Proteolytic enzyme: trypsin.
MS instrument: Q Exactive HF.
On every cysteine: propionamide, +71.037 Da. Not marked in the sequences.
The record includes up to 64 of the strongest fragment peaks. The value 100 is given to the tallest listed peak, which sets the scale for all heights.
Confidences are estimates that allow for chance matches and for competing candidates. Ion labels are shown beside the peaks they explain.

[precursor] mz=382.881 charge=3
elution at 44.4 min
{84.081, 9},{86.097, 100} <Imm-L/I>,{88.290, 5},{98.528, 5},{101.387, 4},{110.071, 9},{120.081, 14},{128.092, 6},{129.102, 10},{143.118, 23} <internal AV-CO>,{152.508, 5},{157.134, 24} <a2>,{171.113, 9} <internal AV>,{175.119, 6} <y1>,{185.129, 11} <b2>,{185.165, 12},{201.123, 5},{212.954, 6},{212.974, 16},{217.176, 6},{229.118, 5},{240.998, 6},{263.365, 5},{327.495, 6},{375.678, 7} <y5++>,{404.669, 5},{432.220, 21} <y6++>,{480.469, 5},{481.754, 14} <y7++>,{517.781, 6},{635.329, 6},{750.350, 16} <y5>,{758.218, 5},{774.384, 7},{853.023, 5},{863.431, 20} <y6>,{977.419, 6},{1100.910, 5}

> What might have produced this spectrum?
LAVLEPYWR
Estimated confidence: 90%

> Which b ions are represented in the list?
b2.

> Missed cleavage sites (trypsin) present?
There are none.

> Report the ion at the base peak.
m/z 86.097 corresponds to Imm-L/I, i.e. the immonium ion of leucine or isoleucine.